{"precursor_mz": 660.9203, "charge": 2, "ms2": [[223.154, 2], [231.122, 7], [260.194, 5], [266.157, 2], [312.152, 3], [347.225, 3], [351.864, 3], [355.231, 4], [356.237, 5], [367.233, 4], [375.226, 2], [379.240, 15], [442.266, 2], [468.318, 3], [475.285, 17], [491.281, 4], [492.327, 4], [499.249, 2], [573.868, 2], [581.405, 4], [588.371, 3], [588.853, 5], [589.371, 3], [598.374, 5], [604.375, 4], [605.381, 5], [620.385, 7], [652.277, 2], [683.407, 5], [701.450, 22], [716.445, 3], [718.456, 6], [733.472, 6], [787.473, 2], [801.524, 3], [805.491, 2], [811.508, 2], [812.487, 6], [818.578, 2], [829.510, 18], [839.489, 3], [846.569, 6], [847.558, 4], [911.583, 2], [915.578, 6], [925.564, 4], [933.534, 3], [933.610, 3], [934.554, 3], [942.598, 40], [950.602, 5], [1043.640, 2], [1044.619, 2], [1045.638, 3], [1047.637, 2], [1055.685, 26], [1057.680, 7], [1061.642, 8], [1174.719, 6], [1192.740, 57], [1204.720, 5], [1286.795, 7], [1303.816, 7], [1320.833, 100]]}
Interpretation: KHLLQLLSQIK, very strong, 99%
Modified residues: none; Calculated mass: 1319.8289 Da; Precursor mass error: -2.2 ppm; Matched intensity: 74%; Cleavages seen: 9 of 10; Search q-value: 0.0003; Protein match: Collagen alpha-5(VI) chain (Col6a5, A6H584); Protein's organism: Mus musculus; Precursor neutral mass: 1319.826 Da
What each peak is: 1320.833 (prec) | 1192.740 (y10) | 942.598 (y8) | 1055.685 (y9) | 701.450 (y6) | 829.510 (y7) | 475.285 (y4) | 379.240 (b3) | 1061.642 (b9) | 620.385 (b5) | 1174.719 (b10) | 733.472 (b6) | 812.487 (y7-NH3) | 915.578 (b8-H2O) | 846.569 (b7) | 260.194 (y2) | 355.231 (internal-LLQ) | 492.327 (b4) | 925.564 (y8-NH3) | 367.233 (b6^2) | 588.371 (y5) | 716.445 (b6-NH3) | 468.318 (internal-LLQL) | 1044.619 (b9-NH3) | 266.157 (b2) | 442.266 (internal-QLLS) | 1043.640 (b9-H2O) | 811.508 (y7-H2O)

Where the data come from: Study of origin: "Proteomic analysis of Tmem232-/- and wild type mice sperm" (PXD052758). The sample analysed here came from Mus musculus. Experimental condition: material: sperm from caudal epididymis; time: 8 weeks old; multiplexed genotypes: Tmem232 knockout and wild type. Proteolytic enzyme: trypsin. Data were collected on timsTOF Pro. These are deconvoluted peaks, so an ion of higher charge, the precursor included, can appear at its 1+ m/z.